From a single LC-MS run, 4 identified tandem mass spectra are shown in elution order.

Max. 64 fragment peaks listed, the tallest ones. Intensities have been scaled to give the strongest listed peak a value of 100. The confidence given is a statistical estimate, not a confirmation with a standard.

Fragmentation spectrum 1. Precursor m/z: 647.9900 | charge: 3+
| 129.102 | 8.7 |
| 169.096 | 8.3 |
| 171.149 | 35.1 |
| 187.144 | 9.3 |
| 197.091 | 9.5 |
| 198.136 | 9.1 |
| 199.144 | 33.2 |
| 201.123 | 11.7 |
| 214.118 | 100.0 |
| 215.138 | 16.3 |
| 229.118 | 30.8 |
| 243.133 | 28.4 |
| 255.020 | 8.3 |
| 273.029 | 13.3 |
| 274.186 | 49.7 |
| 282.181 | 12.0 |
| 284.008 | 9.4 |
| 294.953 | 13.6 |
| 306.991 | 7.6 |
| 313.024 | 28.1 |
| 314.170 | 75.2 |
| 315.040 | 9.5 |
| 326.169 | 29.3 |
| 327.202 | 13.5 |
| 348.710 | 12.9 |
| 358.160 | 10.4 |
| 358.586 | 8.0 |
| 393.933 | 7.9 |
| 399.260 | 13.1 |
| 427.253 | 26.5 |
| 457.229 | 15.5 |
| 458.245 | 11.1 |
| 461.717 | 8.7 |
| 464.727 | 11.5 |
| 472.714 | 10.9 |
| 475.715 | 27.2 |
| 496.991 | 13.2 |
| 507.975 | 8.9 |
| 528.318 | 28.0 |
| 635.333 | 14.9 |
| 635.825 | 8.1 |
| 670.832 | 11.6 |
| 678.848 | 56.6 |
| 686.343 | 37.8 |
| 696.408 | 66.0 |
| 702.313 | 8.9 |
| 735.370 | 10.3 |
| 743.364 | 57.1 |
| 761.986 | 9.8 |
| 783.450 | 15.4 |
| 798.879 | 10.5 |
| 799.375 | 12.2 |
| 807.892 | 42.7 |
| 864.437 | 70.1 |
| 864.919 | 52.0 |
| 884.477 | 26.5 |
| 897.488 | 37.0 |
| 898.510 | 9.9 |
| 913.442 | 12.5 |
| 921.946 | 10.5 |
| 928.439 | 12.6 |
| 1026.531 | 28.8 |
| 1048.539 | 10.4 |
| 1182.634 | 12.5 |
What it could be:
#1 VNLEESSGVENSPAGARPK isolated at M+1 (0.90)
Theoretical neutral mass: 1939.9599 Da; Order taken from the database: V1-N2, G8-V9, P13-A14, G15-K19
Fragment assignments:
| 129.102 | 8.7 | <y1-H2O>
| 169.096 | 8.3 | <int(PA)>
| 171.149 | 35.1 | <unknown>
| 187.144 | 9.3 | <unknown>
| 197.091 | 9.5 | <b2-NH3>
| 198.136 | 9.1 | <unknown>
| 199.144 | 33.2 | <unknown>
| 201.123 | 11.7 | <int(VE-CO)>
| 214.118 | 100.0 | <b2>
| 215.138 | 16.3 | <int(LE-CO)>
| 229.118 | 30.8 | <int(VE)>
| 243.133 | 28.4 | <int(LE)>
| 255.020 | 8.3 | <unknown>
| 273.029 | 13.3 | <unknown>
| 274.186 | 49.7 | <unknown>
| 282.181 | 12.0 | <unknown>
| 284.008 | 9.4 | <unknown>
| 294.953 | 13.6 | <unknown>
| 306.991 | 7.6 | <unknown>
| 313.024 | 28.1 | <unknown>
| 314.170 | 75.2 | <unknown>
| 315.040 | 9.5 | <unknown>
| 326.169 | 29.3 | <unknown>
| 327.202 | 13.5 | <b3>
| 348.710 | 12.9 | <y7²⁺>
| 358.160 | 10.4 | <unknown>
| 358.586 | 8.0 | <unknown>
| 393.933 | 7.9 | <unknown>
| 399.260 | 13.1 | <unknown>
| 427.253 | 26.5 | <unknown>
| 457.229 | 15.5 | <unknown>
| 458.245 | 11.1 | <unknown>
| 461.717 | 8.7 | <unknown>
| 464.727 | 11.5 | <unknown>
| 472.714 | 10.9 | <unknown>
| 475.715 | 27.2 | <unknown>
| 496.991 | 13.2 | <unknown>
| 507.975 | 8.9 | <unknown>
| 528.318 | 28.0 | <y5>
| 635.333 | 14.9 | <y13²⁺>
| 635.825 | 8.1 | <unknown>
| 670.832 | 11.6 | <unknown>
| 678.848 | 56.6 | <y14²⁺>
| 686.343 | 37.8 | <unknown>
| 696.408 | 66.0 | <y7>
| 702.313 | 8.9 | <unknown>
| 735.370 | 10.3 | <unknown>
| 743.364 | 57.1 | <y15²⁺>
| 761.986 | 9.8 | <unknown>
| 783.450 | 15.4 | <y8>
| 798.879 | 10.5 | <y16-H2O²⁺>
| 799.375 | 12.2 | <y16-NH3²⁺>
| 807.892 | 42.7 | <y16²⁺>
| 864.437 | 70.1 | <y17²⁺>
| 864.919 | 52.0 | <unknown>
| 884.477 | 26.5 | <unknown>
| 897.488 | 37.0 | <y9>
| 898.510 | 9.9 | <unknown>
| 913.442 | 12.5 | <unknown>
| 921.946 | 10.5 | <unknown>
| 928.439 | 12.6 | <unknown>
| 1026.531 | 28.8 | <y10>
| 1048.539 | 10.4 | <unknown>
| 1182.634 | 12.5 | <y12>

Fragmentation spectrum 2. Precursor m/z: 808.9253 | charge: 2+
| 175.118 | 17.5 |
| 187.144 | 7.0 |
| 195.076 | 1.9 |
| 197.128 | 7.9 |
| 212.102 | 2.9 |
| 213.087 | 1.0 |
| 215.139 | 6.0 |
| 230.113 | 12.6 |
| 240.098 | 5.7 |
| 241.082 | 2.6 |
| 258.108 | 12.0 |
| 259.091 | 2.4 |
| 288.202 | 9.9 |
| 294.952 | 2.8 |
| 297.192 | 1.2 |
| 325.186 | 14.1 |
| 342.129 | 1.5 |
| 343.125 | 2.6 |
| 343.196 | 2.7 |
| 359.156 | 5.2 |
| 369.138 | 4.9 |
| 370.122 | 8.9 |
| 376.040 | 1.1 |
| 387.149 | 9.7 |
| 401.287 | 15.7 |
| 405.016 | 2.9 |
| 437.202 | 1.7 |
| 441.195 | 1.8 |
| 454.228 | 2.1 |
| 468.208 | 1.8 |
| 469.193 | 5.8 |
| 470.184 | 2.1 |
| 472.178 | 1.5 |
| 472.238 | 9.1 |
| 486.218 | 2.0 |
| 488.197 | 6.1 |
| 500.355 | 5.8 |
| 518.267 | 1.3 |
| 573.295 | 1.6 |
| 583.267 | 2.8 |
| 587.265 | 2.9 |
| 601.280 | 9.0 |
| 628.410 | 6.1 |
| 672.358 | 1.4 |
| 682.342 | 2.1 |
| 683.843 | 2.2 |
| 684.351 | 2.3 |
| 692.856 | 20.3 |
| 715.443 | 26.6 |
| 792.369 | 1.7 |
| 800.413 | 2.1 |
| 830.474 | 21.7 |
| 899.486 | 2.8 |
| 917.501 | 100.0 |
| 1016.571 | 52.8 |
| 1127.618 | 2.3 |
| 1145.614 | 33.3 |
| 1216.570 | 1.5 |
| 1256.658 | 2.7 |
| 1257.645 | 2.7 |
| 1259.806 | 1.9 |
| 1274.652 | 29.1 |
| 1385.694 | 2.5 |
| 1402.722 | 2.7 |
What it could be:
#1 LTQEQ[Deamidated]VSDSQVLIR (0.99)
Theoretical neutral mass: 1615.8417 Da; Order taken from the database: L1-T2
Fragment assignments:
| 175.118 | 17.5 | <y1>
| 187.144 | 7.0 | <a2>
| 195.076 | 1.9 | <unknown>
| 197.128 | 7.9 | <b2-H2O>
| 212.102 | 2.9 | <int(TQ-H2O)>
| 213.087 | 1.0 | <unknown>
| 215.139 | 6.0 | <b2>
| 230.113 | 12.6 | <int(TQ)>
| 240.098 | 5.7 | <int(QE-H2O)>
| 241.082 | 2.6 | <int(EQ[Deamidated]-H2O)>
| 258.108 | 12.0 | <int(QE)>
| 259.091 | 2.4 | <int(EQ[Deamidated])>
| 288.202 | 9.9 | <y2>
| 294.952 | 2.8 | <unknown>
| 297.192 | 1.2 | <unknown>
| 325.186 | 14.1 | <b3-H2O>
| 342.129 | 1.5 | <unknown>
| 343.125 | 2.6 | <unknown>
| 343.196 | 2.7 | <b3>
| 359.156 | 5.2 | <int(TQE)>
| 369.138 | 4.9 | <int(QEQ[Deamidated]-H2O)>
| 370.122 | 8.9 | <unknown>
| 376.040 | 1.1 | <unknown>
| 387.149 | 9.7 | <int(QEQ[Deamidated])>
| 401.287 | 15.7 | <y3>
| 405.016 | 2.9 | <unknown>
| 437.202 | 1.7 | <unknown>
| 441.195 | 1.8 | <unknown>
| 454.228 | 2.1 | <b4-H2O>
| 468.208 | 1.8 | <unknown>
| 469.193 | 5.8 | <unknown>
| 470.184 | 2.1 | <unknown>
| 472.178 | 1.5 | <unknown>
| 472.238 | 9.1 | <b4>
| 486.218 | 2.0 | <int(QEQ[Deamidated]V)>
| 488.197 | 6.1 | <int(TQEQ[Deamidated])>
| 500.355 | 5.8 | <y4>
| 518.267 | 1.3 | <unknown>
| 573.295 | 1.6 | <unknown>
| 583.267 | 2.8 | <b5-H2O>
| 587.265 | 2.9 | <unknown>
| 601.280 | 9.0 | <b5>
| 628.410 | 6.1 | <y5>
| 672.358 | 1.4 | <unknown>
| 682.342 | 2.1 | <b6-H2O>
| 683.843 | 2.2 | <unknown>
| 684.351 | 2.3 | <unknown>
| 692.856 | 20.3 | <y12-H2O²⁺>
| 715.443 | 26.6 | <y6>
| 792.369 | 1.7 | <unknown>
| 800.413 | 2.1 | <precursor-NH3²⁺>
| 830.474 | 21.7 | <y7>
| 899.486 | 2.8 | <y8-H2O>
| 917.501 | 100.0 | <y8>
| 1016.571 | 52.8 | <y9>
| 1127.618 | 2.3 | <unknown>
| 1145.614 | 33.3 | <y10>
| 1216.570 | 1.5 | <b11>
| 1256.658 | 2.7 | <y11-H2O>
| 1257.645 | 2.7 | <unknown>
| 1259.806 | 1.9 | <unknown>
| 1274.652 | 29.1 | <y11>
| 1385.694 | 2.5 | <y12-NH3>
| 1402.722 | 2.7 | <y12>

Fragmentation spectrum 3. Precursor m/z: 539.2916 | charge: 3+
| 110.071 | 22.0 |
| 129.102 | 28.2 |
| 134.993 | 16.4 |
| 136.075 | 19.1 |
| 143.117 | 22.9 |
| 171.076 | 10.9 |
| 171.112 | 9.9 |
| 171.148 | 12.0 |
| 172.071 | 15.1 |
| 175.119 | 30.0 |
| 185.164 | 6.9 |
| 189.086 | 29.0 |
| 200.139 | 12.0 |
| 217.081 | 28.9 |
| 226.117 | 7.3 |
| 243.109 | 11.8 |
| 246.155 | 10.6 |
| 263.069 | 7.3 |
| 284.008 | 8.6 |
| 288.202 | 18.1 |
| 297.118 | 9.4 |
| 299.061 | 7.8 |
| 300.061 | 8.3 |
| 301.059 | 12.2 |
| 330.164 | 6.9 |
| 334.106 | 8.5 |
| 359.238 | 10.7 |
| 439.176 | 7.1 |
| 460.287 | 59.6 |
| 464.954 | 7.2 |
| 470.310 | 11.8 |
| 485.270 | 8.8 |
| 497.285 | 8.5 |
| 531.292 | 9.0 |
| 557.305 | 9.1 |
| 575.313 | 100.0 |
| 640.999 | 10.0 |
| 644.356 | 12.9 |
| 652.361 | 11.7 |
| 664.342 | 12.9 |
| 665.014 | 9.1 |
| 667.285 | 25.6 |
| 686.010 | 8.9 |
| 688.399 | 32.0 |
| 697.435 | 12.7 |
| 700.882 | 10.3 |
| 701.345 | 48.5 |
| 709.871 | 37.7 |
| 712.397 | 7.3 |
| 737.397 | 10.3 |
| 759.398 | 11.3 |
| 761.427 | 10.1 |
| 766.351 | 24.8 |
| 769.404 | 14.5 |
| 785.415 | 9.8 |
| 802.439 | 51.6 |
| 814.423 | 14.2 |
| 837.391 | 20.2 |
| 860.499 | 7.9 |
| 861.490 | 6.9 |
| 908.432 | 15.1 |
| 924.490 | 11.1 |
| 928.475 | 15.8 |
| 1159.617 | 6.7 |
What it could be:
#1 SQ[Deamidated]IKNEINIDTLAR (0.95)
Theoretical neutral mass: 1614.8577 Da; Order taken from the database: S1-Q2, K4-E6
Fragment assignments:
| 110.071 | 22.0 | <unknown>
| 129.102 | 28.2 | <unknown>
| 134.993 | 16.4 | <unknown>
| 136.075 | 19.1 | <unknown>
| 143.117 | 22.9 | <unknown>
| 171.076 | 10.9 | <unknown>
| 171.112 | 9.9 | <unknown>
| 171.148 | 12.0 | <unknown>
| 172.071 | 15.1 | <unknown>
| 175.119 | 30.0 | <y1>
| 185.164 | 6.9 | <unknown>
| 189.086 | 29.0 | <a2>
| 200.139 | 12.0 | <unknown>
| 217.081 | 28.9 | <b2>
| 226.117 | 7.3 | <unknown>
| 243.109 | 11.8 | <unknown>
| 246.155 | 10.6 | <y2>
| 263.069 | 7.3 | <unknown>
| 284.008 | 8.6 | <unknown>
| 288.202 | 18.1 | <unknown>
| 297.118 | 9.4 | <unknown>
| 299.061 | 7.8 | <unknown>
| 300.061 | 8.3 | <unknown>
| 301.059 | 12.2 | <unknown>
| 330.164 | 6.9 | <b3>
| 334.106 | 8.5 | <unknown>
| 359.238 | 10.7 | <y3>
| 439.176 | 7.1 | <unknown>
| 460.287 | 59.6 | <y4>
| 464.954 | 7.2 | <unknown>
| 470.310 | 11.8 | <unknown>
| 485.270 | 8.8 | <int(Q[Deamidated]IKN)>
| 497.285 | 8.5 | <unknown>
| 531.292 | 9.0 | <unknown>
| 557.305 | 9.1 | <y5-H2O>
| 575.313 | 100.0 | <y5>
| 640.999 | 10.0 | <unknown>
| 644.356 | 12.9 | <unknown>
| 652.361 | 11.7 | <unknown>
| 664.342 | 12.9 | <unknown>
| 665.014 | 9.1 | <unknown>
| 667.285 | 25.6 | <unknown>
| 686.010 | 8.9 | <unknown>
| 688.399 | 32.0 | <y6>
| 697.435 | 12.7 | <unknown>
| 700.882 | 10.3 | <unknown>
| 701.345 | 48.5 | <b6>
| 709.871 | 37.7 | <unknown>
| 712.397 | 7.3 | <unknown>
| 737.397 | 10.3 | <unknown>
| 759.398 | 11.3 | <unknown>
| 761.427 | 10.1 | <unknown>
| 766.351 | 24.8 | <unknown>
| 769.404 | 14.5 | <unknown>
| 785.415 | 9.8 | <y7-NH3>
| 802.439 | 51.6 | <y7>
| 814.423 | 14.2 | <b7>
| 837.391 | 20.2 | <unknown>
| 860.499 | 7.9 | <unknown>
| 861.490 | 6.9 | <unknown>
| 908.432 | 15.1 | <unknown>
| 924.490 | 11.1 | <unknown>
| 928.475 | 15.8 | <b8>
| 1159.617 | 6.7 | <unknown>

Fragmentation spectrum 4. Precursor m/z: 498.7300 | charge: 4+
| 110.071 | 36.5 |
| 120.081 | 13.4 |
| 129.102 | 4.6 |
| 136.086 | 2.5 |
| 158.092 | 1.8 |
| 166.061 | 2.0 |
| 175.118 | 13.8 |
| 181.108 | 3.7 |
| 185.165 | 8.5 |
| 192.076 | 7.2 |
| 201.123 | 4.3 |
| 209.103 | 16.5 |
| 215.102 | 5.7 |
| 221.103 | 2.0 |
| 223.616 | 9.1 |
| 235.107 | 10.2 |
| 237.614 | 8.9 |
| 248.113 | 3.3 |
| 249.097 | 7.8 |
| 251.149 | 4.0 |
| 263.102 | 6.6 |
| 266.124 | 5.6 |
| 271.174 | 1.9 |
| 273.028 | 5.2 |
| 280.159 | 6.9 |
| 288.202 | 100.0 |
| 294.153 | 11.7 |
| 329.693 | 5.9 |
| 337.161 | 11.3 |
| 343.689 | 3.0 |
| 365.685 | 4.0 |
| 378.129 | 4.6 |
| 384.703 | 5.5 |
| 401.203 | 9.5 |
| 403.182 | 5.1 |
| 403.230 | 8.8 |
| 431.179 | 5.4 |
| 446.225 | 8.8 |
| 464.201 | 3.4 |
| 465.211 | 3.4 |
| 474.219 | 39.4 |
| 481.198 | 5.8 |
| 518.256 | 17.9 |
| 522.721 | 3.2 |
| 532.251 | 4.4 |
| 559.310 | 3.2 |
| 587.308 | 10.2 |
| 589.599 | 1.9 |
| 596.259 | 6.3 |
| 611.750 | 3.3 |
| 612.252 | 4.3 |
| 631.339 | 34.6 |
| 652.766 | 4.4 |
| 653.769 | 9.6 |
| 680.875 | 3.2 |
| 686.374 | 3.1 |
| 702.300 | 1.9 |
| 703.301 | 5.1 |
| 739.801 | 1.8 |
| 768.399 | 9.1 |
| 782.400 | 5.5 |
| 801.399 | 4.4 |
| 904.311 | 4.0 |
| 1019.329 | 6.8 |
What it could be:
#1 AHQHLVDFDC[Carbamidomethyl]HLDDIR isolated at M+1 (0.90)
Theoretical neutral mass: 1989.9115 Da; Order taken from the database: A1-H2, F8-D9
Fragment assignments:
| 110.071 | 36.5 | <immonium H>
| 120.081 | 13.4 | <immonium F>
| 129.102 | 4.6 | <unknown>
| 136.086 | 2.5 | <unknown>
| 158.092 | 1.8 | <y1-NH3>
| 166.061 | 2.0 | <unknown>
| 175.118 | 13.8 | <y1>
| 181.108 | 3.7 | <a2>
| 185.165 | 8.5 | <unknown>
| 192.076 | 7.2 | <unknown>
| 201.123 | 4.3 | <unknown>
| 209.103 | 16.5 | <b2>
| 215.102 | 5.7 | <int(VD)>
| 221.103 | 2.0 | <unknown>
| 223.616 | 9.1 | <unknown>
| 235.107 | 10.2 | <int(DF-CO)>
| 237.614 | 8.9 | <b4²⁺>
| 248.113 | 3.3 | <unknown>
| 249.097 | 7.8 | <unknown>
| 251.149 | 4.0 | <int(HL)>
| 263.102 | 6.6 | <int(DF)>
| 266.124 | 5.6 | <int(HQ)>
| 271.174 | 1.9 | <y2-NH3>
| 273.028 | 5.2 | <unknown>
| 280.159 | 6.9 | <unknown>
| 288.202 | 100.0 | <y2>
| 294.153 | 11.7 | <b5²⁺>
| 329.693 | 5.9 | <unknown>
| 337.161 | 11.3 | <b3>
| 343.689 | 3.0 | <b6²⁺>
| 365.685 | 4.0 | <unknown>
| 378.129 | 4.6 | <int(DFD)>
| 384.703 | 5.5 | <y6²⁺>
| 401.203 | 9.5 | <b7²⁺>
| 403.182 | 5.1 | <int(HQH)>
| 403.230 | 8.8 | <y3>
| 431.179 | 5.4 | <unknown>
| 446.225 | 8.8 | <a4>
| 464.201 | 3.4 | <unknown>
| 465.211 | 3.4 | <unknown>
| 474.219 | 39.4 | <b4>
| 481.198 | 5.8 | <unknown>
| 518.256 | 17.9 | <y4>
| 522.721 | 3.2 | <unknown>
| 532.251 | 4.4 | <b9²⁺>
| 559.310 | 3.2 | <a5>
| 587.308 | 10.2 | <b5>
| 589.599 | 1.9 | <unknown>
| 596.259 | 6.3 | <unknown>
| 611.750 | 3.3 | <unknown>
| 612.252 | 4.3 | <unknown>
| 631.339 | 34.6 | <y5>
| 652.766 | 4.4 | <unknown>
| 653.769 | 9.6 | <unknown>
| 680.875 | 3.2 | <unknown>
| 686.374 | 3.1 | <b6>
| 702.300 | 1.9 | <unknown>
| 703.301 | 5.1 | <unknown>
| 739.801 | 1.8 | <unknown>
| 768.399 | 9.1 | <y6>
| 782.400 | 5.5 | <unknown>
| 801.399 | 4.4 | <b7>
| 904.311 | 4.0 | <unknown>
| 1019.329 | 6.8 | <unknown>

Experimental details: Source organism: Homo sapiens. Cleavage enzyme: trypsin. The method of fragmentation was HCD.